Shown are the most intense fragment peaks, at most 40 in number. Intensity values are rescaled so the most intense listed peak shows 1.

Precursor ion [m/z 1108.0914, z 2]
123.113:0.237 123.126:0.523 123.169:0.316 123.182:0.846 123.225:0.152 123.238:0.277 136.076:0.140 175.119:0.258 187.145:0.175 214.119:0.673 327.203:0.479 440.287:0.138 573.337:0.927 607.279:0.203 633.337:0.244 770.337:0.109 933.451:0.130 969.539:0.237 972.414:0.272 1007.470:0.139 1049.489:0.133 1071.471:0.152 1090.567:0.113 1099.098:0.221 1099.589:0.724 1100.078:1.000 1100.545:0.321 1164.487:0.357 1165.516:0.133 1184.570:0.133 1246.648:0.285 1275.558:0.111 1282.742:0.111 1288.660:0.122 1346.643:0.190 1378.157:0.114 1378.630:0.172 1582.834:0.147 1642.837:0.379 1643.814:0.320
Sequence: RFSIEGNESLIPALDAVVER
Match probability: 0.90
Elemental formula: C97H159N27O32
Precursor error: +1.7 ppm
Protein match: oxoglutarate dehydrogenase (succinyl-transferring) (Celly_1820, F0RC09)
Measured neutral mass: 2214.168 Da
Assignments: 175.119 is y1+ | 573.337 is y5+ | 633.337 is b5+ | 933.451 is b8+ | 969.539 is y9+ | 1099.098 is prec-H2O++ | 1099.589 is prec-NH3++ | 1246.648 is b11+ | 1282.742 is y12+ | 1582.834 is y15+ | 1642.837 is b15+

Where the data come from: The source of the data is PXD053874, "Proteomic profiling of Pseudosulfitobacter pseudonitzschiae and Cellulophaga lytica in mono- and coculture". The study's record names Cellulophaga lytica and Pseudosulfitobacter pseudonitzschiae. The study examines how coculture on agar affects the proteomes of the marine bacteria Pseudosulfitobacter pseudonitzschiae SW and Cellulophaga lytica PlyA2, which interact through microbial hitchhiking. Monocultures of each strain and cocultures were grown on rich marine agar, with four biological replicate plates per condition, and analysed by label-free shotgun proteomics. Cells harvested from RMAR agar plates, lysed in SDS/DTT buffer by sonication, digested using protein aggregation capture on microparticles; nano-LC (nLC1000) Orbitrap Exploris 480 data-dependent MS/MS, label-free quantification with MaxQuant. The protein sample was treated with trypsin for digestion. Fragmentation was carried out by HCD, with Orbitrap Exploris 480 as the instrument.